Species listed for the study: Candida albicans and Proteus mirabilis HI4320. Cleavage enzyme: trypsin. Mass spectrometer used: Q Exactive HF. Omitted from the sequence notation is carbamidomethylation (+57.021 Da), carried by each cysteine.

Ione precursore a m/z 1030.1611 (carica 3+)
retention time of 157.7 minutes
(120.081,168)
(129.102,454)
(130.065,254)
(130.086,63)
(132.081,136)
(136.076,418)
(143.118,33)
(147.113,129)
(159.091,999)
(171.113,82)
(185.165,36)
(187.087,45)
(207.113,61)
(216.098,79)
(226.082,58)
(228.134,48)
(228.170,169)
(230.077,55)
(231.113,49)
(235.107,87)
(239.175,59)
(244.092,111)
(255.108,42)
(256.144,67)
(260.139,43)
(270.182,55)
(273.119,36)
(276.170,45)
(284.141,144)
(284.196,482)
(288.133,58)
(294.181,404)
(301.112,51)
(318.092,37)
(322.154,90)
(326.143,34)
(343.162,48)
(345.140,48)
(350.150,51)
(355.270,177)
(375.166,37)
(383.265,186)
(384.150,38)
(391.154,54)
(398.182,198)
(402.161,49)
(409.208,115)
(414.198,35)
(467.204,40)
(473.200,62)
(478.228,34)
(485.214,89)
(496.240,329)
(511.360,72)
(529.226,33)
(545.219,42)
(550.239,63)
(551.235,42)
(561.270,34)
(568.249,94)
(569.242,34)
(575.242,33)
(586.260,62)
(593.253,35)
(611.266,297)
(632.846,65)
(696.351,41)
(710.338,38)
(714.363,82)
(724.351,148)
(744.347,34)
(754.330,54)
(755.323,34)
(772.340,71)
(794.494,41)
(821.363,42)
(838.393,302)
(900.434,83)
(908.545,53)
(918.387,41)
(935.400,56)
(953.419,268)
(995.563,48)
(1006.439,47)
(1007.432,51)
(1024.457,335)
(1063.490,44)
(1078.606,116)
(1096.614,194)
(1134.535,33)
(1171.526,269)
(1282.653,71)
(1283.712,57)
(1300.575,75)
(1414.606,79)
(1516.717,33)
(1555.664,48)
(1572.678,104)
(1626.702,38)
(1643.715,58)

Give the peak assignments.
Imm-F	120.081
y1-H2O	129.102
y1-NH3	130.086
Imm-Y	136.076
a2	143.118
y1	147.113
Imm-W	159.091
b2	171.113
int YA-CO	207.113
int TN	216.098
int NE-H2O	226.082
int NL	228.134
int VK	228.170
int DN	230.077
int YA	235.107
int NE	244.092
int GTN-H2O	255.108
int PW-CO	256.144
int TW-CO	260.139
int GIV	270.182
int GTN	273.119
y2-H2O	276.170
int PW	284.141
b3	284.196
int TW	288.133
y2	294.181
int ADN	301.112
int DSD	318.092
int WY-CO	322.154
int DNL	343.162
int TNE	345.140
int WY	350.150
a4	355.270
int STW	375.166
b4	383.265
int PWN	398.182
int GTNE	402.161
y3	409.208
int ADNL	414.198
y4-H2O	478.228
int PWNS	485.214
y4	496.240
b5	511.360
y10^2	586.260
y5-H2O	593.253
y5	611.266
b11-H2O^2	632.846
y6	724.351
int PWNSTW	772.340
b7	794.494
y7-NH3	821.363
y7	838.393
y8-H2O	935.400
y8	953.419
b9	995.563
y9-H2O	1006.439
y9-NH3	1007.432
y9	1024.457
b10-H2O	1078.606
b10	1096.614
y10	1171.526
y11	1300.575
y12	1414.606
y14-NH3	1555.664
y14	1572.678
y15-NH3	1626.702
y15	1643.715

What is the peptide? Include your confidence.
LGIVKPWNSTWYAGTNEFADNLDSDFK
Estimated probability: 0.99

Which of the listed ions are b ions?
b2, b3, b4, b5, b7, b9 and b10.

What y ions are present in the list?
y1, y2, y3, y4, y5, y6, y7, y8, y9, y10, y11, y12, y14 and y15.

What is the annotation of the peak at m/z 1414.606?
That's y12 at m/z 1414.606, in other words the last 12 residues (NEFADNLDSDFK), charge 1+.

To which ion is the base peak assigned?
For m/z 159.091, the assignment is Imm-W: the immonium ion of tryptophan.